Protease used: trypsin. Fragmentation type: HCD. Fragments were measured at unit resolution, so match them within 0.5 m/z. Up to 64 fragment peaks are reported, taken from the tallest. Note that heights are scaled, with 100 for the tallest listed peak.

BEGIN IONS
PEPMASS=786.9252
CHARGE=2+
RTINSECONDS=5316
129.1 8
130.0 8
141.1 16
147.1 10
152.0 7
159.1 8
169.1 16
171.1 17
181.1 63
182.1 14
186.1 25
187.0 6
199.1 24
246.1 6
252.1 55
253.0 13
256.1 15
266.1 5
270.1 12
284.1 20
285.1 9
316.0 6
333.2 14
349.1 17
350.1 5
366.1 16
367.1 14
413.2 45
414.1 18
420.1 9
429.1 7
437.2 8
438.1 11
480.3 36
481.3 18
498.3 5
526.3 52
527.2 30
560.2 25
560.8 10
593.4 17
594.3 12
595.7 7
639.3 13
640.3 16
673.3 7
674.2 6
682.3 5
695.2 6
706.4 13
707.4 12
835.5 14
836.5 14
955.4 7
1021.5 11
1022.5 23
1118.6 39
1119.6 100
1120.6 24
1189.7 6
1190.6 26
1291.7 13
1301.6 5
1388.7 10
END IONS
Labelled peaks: 147.1 (y1), 246.1 (y2), 333.2 (y3), 480.3 (y4), 593.4 (y5), 706.4 (y6), 835.5 (y7), 1021.5 (y8), 1118.6 (y9), 1189.7 (y10), 595.7 (y10++), 186.1 (b2), 129.1 (y1-H2O), 130.0 (y1-NH3), 316.0 (y3-NH3), 169.1 (b2-NH3), 266.1 (b3-NH3), 366.1 (b4-H2O), 437.2 (b5-H2O), 438.1 (b5-NH3), 159.1 (imm(W))
Hits:
1. ANPTAPWELIFSVK, 0.99
Modifications: none
Molecular formula: C75H113N17O20
Calculated monoisotopic mass: 1571.8348 Da
Explained intensity: 26%
Backbone bonds with an ion: 11 of 13
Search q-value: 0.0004
Residues whose order the peaks leave open: A1-N2, P3-T4